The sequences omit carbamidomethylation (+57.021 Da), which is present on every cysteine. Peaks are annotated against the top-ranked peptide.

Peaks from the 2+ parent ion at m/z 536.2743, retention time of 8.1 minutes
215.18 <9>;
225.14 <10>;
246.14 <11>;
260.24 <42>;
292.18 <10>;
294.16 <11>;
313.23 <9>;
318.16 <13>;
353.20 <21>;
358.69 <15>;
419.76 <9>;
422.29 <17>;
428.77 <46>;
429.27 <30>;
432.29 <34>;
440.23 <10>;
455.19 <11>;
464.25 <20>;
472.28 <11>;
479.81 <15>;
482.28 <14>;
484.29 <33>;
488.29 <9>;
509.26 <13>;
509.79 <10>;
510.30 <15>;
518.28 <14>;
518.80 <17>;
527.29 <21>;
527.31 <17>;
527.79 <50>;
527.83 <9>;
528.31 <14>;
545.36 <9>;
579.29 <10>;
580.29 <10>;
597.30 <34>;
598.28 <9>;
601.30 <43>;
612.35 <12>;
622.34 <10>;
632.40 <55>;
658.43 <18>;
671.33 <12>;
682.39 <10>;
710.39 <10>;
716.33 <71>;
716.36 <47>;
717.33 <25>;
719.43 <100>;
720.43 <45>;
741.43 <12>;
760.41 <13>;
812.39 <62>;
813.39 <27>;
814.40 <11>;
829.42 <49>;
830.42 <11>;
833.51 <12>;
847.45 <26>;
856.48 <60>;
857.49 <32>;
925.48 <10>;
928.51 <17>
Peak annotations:
260.24  y2
432.29  y4
545.36  y5
632.40  y6
719.43  y7
856.48  y8
428.77  y8++
353.20  b3
440.23  b4
812.39  b8
925.48  b9
422.29  b4-H2O
509.26  b5-H2O
622.34  b6-H2O
720.43  y7 iso1
813.39  b8 iso1
857.49  y8 iso1
Proposed sequence: SQHSSIGDLK
Certainty: almost certain
Molecular formula: C44H74N14O17
Calculated mass: 1070.5356 Da
Precursor error: -1.5 ppm
Matched intensity: 41%
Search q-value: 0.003
Protein's organism: Saccharomyces cerevisiae
Precursor neutral mass: 1070.534 Da

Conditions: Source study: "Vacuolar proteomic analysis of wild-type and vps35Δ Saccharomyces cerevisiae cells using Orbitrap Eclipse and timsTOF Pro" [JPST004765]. Taxonomy: Saccharomyces cerevisiae. Conditions of this sample: strain: BY4741; material: isolated vacuoles; genotype: vps35 deletion; time: stationary phase. The digesting enzyme was trypsin. Fragment masses are of low resolution, good to about 0.5 m/z.